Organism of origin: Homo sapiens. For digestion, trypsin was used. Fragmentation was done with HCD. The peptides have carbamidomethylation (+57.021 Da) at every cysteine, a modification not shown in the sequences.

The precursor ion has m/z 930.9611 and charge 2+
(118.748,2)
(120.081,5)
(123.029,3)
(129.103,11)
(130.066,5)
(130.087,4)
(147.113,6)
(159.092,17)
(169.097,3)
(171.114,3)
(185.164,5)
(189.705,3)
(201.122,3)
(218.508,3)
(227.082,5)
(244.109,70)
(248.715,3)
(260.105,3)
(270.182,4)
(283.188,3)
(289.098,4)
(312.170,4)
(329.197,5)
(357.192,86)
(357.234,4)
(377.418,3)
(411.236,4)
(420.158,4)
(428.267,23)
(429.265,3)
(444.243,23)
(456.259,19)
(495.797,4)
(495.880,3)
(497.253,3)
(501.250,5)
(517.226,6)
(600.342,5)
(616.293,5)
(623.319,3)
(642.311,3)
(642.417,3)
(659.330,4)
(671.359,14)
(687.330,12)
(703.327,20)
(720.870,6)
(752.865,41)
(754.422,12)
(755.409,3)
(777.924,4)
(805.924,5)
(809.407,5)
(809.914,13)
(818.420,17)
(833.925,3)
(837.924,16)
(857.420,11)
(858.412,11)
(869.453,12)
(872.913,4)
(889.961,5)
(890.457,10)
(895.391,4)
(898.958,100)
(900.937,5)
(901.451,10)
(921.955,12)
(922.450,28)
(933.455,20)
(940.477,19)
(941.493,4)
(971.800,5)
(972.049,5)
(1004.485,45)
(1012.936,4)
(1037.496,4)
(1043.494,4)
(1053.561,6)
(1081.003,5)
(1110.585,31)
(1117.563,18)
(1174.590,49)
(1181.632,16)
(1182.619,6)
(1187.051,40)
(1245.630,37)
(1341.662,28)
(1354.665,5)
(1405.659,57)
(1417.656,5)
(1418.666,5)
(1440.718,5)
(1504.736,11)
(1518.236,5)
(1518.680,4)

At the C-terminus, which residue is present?
The residue is lysine (K).

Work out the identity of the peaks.
- y1 +K, 147.11
- y4 +PAE, 444.24
- y5 +R, 600.34
- y7 +M[Oxidation]A, 818.42
- y8 +D, 933.46
- y9 +A, 1004.49
- y10 +L, 1117.56
- y11 +G, 1174.59
- y12 +A, 1245.63
- y12++, 623.32
- y13 +C, 1405.66
- y13++, 703.33
- y14 +V, 1504.74
- y14++, 752.87
- y15++ +L, 809.41
- y16++ +G, 837.92
- b2 +WG, 244.11
- b3 +L, 357.19
- b4 +V, 456.26
- b5 +C, 616.29
- b6 +A, 687.33
- b8 +GL, 857.42
- b10 +AD, 1043.49
- b13 +M[Oxidation]AR, 1417.66
- y1-H2O, 129.10
- y1-NH3, 130.09
- y7-CH4SO, 754.42
- y8-CH4SO, 869.45
- y11-CH4SO, 1110.59
- y12-CH4SO, 1181.63
- y13-CH4SO, 1341.66
- y14-CH4SO++, 720.87
- y16-CH4SO++, 805.92
- a3, 329.20
- a4, 428.27
- a6, 659.33
- p-CH4SO++, 898.96
- p-H2O++, 921.96
- p-NH3++, 922.45
- int PA, 169.10
- int GL, 171.11
- int VC, 260.11
- int GLV, 270.18
- int CAG, 289.10
- imm(W), 159.09
- b13 isotope, 1418.67

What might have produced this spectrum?
WGLVCAGLADM[Oxidation]ARPAEK
Est. probability: 99%
Close rivals: none in contention

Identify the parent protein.
Mitochondrial pyruvate carrier 2 (MPC2, O95563), residues 50 to 66.